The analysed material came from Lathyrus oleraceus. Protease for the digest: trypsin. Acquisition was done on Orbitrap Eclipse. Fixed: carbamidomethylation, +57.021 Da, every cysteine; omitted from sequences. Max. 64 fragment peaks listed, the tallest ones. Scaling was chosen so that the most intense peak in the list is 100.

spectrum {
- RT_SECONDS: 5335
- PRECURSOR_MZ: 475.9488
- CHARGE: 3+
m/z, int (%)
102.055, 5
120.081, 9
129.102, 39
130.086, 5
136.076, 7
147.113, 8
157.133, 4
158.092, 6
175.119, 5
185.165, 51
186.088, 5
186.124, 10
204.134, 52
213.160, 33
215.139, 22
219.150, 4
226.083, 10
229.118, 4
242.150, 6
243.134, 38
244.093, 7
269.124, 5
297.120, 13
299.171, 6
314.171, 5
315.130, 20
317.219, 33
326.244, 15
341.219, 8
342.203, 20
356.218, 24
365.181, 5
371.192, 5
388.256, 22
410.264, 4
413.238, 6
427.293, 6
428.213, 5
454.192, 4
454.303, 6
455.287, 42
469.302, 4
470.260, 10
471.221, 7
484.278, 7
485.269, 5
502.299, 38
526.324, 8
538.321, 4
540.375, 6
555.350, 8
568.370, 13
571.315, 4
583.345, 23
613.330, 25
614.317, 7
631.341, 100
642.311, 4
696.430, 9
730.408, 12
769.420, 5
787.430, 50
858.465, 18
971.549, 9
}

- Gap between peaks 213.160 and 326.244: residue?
  A gap of 113.084 fits leucine or isoleucine (L/I), residue mass 113.084.

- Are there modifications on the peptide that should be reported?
  No, nothing to report.

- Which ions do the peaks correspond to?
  {"immonium E": 102.06, "y1-H2O": 129.10, "y1-NH3": 130.09, "y1": 147.11, "int NA-CO": 158.09, "a2": 185.17, "int NA": 186.09, "y2-H2O": 186.12, "y2": 204.13, "b2": 213.16, "int LE-CO": 215.14, "int EN-H2O": 226.08, "int VE": 229.12, "int LAG": 242.15, "int LE": 243.13, "int EN": 244.09, "int ENA-H2O": 297.12, "int NAL": 299.17, "int ELA": 314.17, "int ENA": 315.13, "y3": 317.22, "b3": 326.24, "int LAGV": 341.22, "int VLE": 342.20, "int LEL": 356.22, "int ELAG": 371.19, "y4": 388.26, "a4": 427.29, "int ENAL": 428.21, "b4": 455.29, "y5-NH3": 485.27, "y5": 502.30, "a5": 540.38, "b5": 568.37, "y6-H2O": 613.33, "y6-NH3": 614.32, "y6": 631.34, "b7": 696.43, "y7": 730.41, "y8-H2O": 769.42, "y8": 787.43, "y9": 858.47, "y10": 971.55}

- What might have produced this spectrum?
  IVLELAGVENALGK
Match confidence: almost certain

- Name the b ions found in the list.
  b2, b3, b4, b5 and b7.

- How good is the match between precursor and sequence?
  +0.5 ppm, based on a calculated m/z of 475.9486.

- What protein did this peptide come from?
  Small ribosomal subunit protein uS5c (KIW84_072995, A0A9D4ZVY5, Pisum sativum), residues 261 to 274.

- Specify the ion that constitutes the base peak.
  The ion y6 gives the peak at m/z 631.341; it corresponds to the last 6 residues (ENALGK), charge 1+.